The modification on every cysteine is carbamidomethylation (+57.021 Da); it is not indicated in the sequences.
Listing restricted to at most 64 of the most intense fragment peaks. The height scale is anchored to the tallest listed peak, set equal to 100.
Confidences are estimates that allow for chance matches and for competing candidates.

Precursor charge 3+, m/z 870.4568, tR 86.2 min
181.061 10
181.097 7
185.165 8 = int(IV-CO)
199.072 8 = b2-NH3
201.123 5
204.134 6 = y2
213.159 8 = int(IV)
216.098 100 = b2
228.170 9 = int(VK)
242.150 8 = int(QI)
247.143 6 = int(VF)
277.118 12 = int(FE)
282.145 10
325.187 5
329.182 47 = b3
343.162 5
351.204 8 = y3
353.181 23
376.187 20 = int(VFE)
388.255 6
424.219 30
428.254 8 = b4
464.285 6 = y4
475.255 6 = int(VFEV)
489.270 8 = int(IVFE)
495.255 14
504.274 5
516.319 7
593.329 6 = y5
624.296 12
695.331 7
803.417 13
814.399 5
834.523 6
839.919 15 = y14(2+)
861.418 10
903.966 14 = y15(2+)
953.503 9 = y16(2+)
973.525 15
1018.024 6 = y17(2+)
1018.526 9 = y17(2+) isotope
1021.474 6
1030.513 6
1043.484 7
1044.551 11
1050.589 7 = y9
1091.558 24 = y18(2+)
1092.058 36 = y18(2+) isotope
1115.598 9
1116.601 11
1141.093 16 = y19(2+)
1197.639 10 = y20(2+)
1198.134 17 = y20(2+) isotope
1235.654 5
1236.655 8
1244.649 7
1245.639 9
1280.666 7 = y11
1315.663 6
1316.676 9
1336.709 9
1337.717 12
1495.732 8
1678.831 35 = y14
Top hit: SQIVFEVKPWDTETDLKELFGK (99%)
Modified residues: none
Elemental formula: C121H185N27O37
Monoisotopic mass: 2608.3425 Da
Mass error: +2.3 ppm
Share of listed intensity explained: 60%
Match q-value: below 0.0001
Taxon: Ectocarpus siliculosus
Residues the ladder does not order: S1-Q2, P9-D11, T12-E13, T14-K17, G21-K22

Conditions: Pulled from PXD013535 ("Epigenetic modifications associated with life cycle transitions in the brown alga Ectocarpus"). The sample originates from Ectocarpus siliculosus. Histones acid-extracted from isolated nuclei, TCA-precipitated, separated on 14% SDS-PAGE; bands excised and digested with trypsin/LysC (or chymotrypsin, ArgC, elastase); nanoLC-MS/MS on Q Exactive HF-X or TripleTOF 6600, Mascot search. Proteolysis was carried out with trypsin. For these measurements the instrument was Q Exactive HF-X and fragmentation was done by HCD.